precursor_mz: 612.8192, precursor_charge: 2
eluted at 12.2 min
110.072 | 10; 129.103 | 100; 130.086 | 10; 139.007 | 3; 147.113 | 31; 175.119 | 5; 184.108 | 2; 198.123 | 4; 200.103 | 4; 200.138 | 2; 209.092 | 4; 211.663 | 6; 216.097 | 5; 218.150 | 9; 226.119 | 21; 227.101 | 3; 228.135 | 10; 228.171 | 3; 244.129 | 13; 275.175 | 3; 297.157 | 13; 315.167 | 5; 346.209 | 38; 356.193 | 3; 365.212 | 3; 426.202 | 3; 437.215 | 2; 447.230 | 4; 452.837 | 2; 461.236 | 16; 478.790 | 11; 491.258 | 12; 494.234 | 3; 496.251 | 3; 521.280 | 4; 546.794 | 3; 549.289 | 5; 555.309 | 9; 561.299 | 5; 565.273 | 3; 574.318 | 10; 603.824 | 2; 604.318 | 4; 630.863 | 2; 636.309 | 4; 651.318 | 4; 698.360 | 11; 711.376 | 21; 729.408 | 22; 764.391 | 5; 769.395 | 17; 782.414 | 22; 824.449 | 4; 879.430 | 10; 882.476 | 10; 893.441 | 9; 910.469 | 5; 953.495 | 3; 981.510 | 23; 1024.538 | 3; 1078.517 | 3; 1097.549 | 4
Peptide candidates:
- DKAQAHIDAGAK (65%)
- DKAQAHLDAGAK (30%)
Neutral mass: 1223.624 Da
Fragment matches, assuming the first: y1 at 147.113, y2 at 218.150, y3 at 275.175, y4 at 346.209, y5 at 461.236, y6 at 574.318, y7 at 711.376, y7++ at 356.193, y8 at 782.414, y9 at 910.469, y10 at 981.510, y10++ at 491.258, y11++ at 555.309, b2 at 244.129, b3 at 315.167, b6 at 651.318, b8 at 879.430, b11 at 1078.517, y1-H2O at 129.103, y1-NH3 at 130.086, y2-H2O at 200.138, y9-NH3 at 893.441, y9-NH3++ at 447.230, y11-NH3++ at 546.794, b2-H2O at 226.119, b2-NH3 at 227.101, b3-H2O at 297.157, b4-NH3 at 426.202, b5-H2O at 496.251, internal AQ at 200.103, internal AHID at 437.215, immonium H at 110.072

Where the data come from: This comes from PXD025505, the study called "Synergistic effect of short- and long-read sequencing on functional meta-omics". The sample: organism: human gut metagenome; material: feces; clinical group: healthy; extract: protein fraction from sequential DNA/RNA/protein extraction, in-gel tryptic digest. Protease for the digest: trypsin. The instrument was Q Exactive HF.